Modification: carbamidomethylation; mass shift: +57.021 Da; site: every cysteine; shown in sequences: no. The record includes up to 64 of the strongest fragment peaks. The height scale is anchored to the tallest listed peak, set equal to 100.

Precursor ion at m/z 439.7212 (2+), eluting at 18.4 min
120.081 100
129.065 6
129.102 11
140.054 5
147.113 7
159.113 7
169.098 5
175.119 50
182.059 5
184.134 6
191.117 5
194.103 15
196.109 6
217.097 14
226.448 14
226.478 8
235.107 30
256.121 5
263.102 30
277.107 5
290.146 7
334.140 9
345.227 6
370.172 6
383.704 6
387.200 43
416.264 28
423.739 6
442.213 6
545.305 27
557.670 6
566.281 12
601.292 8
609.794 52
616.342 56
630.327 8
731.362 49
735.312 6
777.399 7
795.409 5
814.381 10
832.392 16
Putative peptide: FDAEAAVR (0.99)
Molecular formula: C38H59N11O13 | Monoisotopic mass: 877.4294 Da | Error: -1.7 ppm
Marked peaks:
m/z 175.119: y1+
m/z 345.227: y3+
m/z 416.264: y4+
m/z 545.305: y5+
m/z 616.342: y6+
m/z 731.362: y7+
m/z 263.102: b2+
m/z 334.140: b3+
m/z 235.107: a2+
m/z 120.081: immonium F

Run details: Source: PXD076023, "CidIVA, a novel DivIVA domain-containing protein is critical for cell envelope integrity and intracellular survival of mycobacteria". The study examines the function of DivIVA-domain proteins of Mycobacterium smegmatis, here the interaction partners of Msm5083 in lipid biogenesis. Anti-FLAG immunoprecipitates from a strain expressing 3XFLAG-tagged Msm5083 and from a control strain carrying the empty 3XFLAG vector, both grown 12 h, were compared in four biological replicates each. Experimental condition: organism: Mycobacterium smegmatis; material: cell lysate immunoprecipitate; treatment: anti-FLAG pull-down; time: 12 h growth. Proteins were proteolysed with trypsin. The instrument was orbitrap, and the fragmentation method was HCD.